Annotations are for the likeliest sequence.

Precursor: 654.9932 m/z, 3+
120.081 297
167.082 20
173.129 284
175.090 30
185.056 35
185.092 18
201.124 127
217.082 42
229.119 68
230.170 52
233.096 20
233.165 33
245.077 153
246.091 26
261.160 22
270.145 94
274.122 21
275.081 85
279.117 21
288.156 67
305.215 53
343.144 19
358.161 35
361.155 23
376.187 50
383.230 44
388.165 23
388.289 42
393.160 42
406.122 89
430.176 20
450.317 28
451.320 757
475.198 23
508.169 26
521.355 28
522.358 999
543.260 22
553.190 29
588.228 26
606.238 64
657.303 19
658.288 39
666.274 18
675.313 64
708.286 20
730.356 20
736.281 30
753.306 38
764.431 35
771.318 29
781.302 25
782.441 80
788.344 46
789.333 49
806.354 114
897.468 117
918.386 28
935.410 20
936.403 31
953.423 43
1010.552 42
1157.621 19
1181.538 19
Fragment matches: 451.320 (y1+ +K(+304.21)) | 522.358 (y2+ +A) | 782.441 (y4+ +EM) | 897.468 (y5+ +D) | 1010.552 (y6+ +L) | 1157.621 (y7+ +F) | 201.124 (b2+ +SL) | 288.156 (b3+ +S) | 675.313 (b6+ +LC(+57.02)N) | 806.354 (b7+ +M) | 953.423 (b8+ +F) | 1181.538 (b10+ +LD) | 764.431 (y4-H2O+) | 270.145 (b3-H2O+) | 383.230 (b4-H2O+) | 543.260 (b5-H2O+) | 657.303 (b6-H2O+) | 658.288 (b6-NH3+) | 788.344 (b7-H2O+) | 789.333 (b7-NH3+) | 935.410 (b8-H2O+) | 936.403 (b8-NH3+) | 173.129 (a2+) | 217.082 (internal DE-CO) | 229.119 (internal LD) | 233.165 (internal FL-CO) | 245.077 (internal DE) | 246.091 (internal NM) | 261.160 (internal FL) | 274.122 (internal LC(+57.02)) | 275.081 (internal C(+57.02)N) | 279.117 (internal MF) | 343.144 (internal SLC(+57.02)-H2O) | 358.161 (internal LDE) | 361.155 (internal SLC(+57.02)) | 376.187 (internal FLD) | 388.165 (internal LC(+57.02)N) | 393.160 (internal NMF) | 406.122 (internal C(+57.02)NM) | 475.198 (internal SLC(+57.02)N) | 553.190 (internal C(+57.02)NMF) | 120.081 (imm(F)) | 305.215 (cleaved tag)
Putative IDs:
* SLSLC(+57.02)NMFLDEMAK(+304.21): confident
PTMs: carbamidomethylation on C5 and a TMTpro tag on K14; Chemical formula: C78[13C]7H140N18[15N]2O26S3; Stretches of unproven order: S1-L2, L4-N6, E11-M12

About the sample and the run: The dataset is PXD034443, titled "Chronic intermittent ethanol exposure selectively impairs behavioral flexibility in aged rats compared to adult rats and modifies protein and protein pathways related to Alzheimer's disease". The sample was prepared from Rattus norvegicus. Conditions of this sample: material: hippocampus; time: young adult (8 weeks old at start); tmt mix: ethanol gavage and water gavage rats; fraction: 2. Proteins were digested with trypsin. Which instrument? Q Exactive HF.